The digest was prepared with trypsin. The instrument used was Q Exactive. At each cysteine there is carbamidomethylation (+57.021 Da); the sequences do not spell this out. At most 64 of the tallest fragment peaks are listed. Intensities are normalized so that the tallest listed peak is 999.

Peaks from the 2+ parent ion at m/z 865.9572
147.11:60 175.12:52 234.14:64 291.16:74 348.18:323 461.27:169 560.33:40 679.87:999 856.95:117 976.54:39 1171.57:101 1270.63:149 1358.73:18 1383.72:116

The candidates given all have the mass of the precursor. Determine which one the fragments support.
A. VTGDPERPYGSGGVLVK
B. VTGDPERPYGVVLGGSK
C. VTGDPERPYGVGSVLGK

Choice B, VTGDPERPYGVVLGGSK.

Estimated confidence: 0.99
Peak annotations: {"147.11": "y1", "234.14": "y2", "291.16": "y3", "348.18": "y4", "461.27": "y5", "560.33": "y6", "679.87": "y13(2+)", "856.95": "parent-18(2+)", "976.54": "y10", "1171.57": "b11", "1270.63": "b12", "1358.73": "y13", "1383.72": "b13"}